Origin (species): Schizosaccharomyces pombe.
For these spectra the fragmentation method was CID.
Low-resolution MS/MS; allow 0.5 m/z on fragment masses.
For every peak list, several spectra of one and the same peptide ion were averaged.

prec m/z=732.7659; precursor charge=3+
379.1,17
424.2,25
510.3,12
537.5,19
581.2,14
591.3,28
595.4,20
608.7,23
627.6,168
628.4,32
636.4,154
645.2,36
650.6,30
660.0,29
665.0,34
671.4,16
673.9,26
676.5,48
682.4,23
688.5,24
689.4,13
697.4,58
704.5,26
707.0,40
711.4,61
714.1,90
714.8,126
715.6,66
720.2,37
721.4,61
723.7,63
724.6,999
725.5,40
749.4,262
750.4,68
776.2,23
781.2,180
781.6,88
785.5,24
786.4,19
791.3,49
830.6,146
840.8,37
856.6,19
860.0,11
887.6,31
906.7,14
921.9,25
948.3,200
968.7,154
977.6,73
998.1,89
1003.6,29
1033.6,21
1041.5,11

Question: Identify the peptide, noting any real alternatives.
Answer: IFYLVLPPHLFAPVSELIK
Confidence: very high

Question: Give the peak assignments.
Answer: 688.5 -> y6, 785.5 -> y7, 1003.6 -> y9, 627.6 -> y11^2, 724.6 -> y13^2, 781.2 -> y14^2, 830.6 -> y15^2, 968.7 -> y17^2, 424.2 -> b3, 636.4 -> b5, 749.4 -> b6, 689.4 -> y6+i, 750.4 -> b6+i

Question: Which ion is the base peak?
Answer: You are looking at y13^2 at m/z 724.6, which corresponds to the last 13 residues (PPHLFAPVSELIK), charge 2+.

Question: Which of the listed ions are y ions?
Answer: y6, y7, y9, y11, y13, y14, y15 and y17.